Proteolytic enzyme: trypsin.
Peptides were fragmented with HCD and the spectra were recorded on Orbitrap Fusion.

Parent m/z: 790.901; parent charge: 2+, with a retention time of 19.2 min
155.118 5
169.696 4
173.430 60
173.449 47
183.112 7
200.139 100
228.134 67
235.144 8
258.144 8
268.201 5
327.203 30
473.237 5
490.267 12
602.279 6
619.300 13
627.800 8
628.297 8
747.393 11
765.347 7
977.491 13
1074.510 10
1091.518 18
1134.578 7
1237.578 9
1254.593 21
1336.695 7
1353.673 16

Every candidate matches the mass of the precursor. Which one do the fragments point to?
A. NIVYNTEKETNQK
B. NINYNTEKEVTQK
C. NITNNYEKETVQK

Candidate A. b and y ions matched to peaks: 10 for A, 2 for B and 2 for C.

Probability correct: 0.99
Fragment ions:
| m/z | ion |
|---|---|
| 200.139 | a2 |
| 228.134 | b2 |
| 258.144 | y2-17 |
| 327.203 | b3 |
| 473.237 | b4-17 |
| 490.267 | b4 |
| 602.279 | y5-17 |
| 619.300 | y5 |
| 627.800 | y10^2+ |
| 628.297 | y10^2+ isotope |
| 747.393 | y6 |
| 977.491 | y8 |
| 1074.510 | b9-17 |
| 1091.518 | b9 |
| 1237.578 | y10-17 |
| 1254.593 | y10 |
| 1353.673 | y11 |